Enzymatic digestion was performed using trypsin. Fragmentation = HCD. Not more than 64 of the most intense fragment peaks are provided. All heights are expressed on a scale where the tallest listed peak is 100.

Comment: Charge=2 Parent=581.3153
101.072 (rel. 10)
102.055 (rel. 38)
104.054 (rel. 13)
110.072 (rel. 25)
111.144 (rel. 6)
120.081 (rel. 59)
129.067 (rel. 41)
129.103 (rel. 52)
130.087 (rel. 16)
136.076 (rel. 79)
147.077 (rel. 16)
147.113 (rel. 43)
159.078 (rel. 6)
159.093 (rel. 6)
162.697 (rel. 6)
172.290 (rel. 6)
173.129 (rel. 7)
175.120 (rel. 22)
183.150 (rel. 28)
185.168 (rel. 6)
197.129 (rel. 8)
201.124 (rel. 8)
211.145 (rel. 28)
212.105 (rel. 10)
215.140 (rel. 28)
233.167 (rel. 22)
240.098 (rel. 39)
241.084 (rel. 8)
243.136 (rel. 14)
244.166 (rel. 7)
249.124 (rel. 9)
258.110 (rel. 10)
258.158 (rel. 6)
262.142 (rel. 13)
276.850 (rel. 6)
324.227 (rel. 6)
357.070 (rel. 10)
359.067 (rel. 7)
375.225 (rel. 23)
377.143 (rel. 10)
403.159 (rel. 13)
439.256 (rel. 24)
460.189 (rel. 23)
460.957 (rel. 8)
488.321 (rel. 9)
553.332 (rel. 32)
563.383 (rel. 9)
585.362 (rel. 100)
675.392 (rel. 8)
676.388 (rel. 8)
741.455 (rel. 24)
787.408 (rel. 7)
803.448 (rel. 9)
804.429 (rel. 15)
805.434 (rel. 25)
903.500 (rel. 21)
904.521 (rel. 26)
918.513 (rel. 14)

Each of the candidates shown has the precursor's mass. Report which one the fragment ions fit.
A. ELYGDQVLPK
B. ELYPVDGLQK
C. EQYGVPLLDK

C, namely EQYGVPLLDK.

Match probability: 99%
What each peak is: 147.113 [y1+], 262.142 [y2+], 375.225 [y3+], 585.362 [y5+], 741.455 [y7+], 904.521 [y8+], 258.110 [b2+], 787.408 [b7+], 129.103 [y1-H2O+], 130.087 [y1-NH3+], 240.098 [b2-H2O+], 241.084 [b2-NH3+], 403.159 [b3-H2O+], 460.189 [b4-H2O+], 102.055 [a1+], 183.150 [int. PL-CO], 197.129 [int. VP], 211.145 [int. PL], 439.256 [int. PLLD], 101.072 [Q immonium], 136.076 [Y immonium]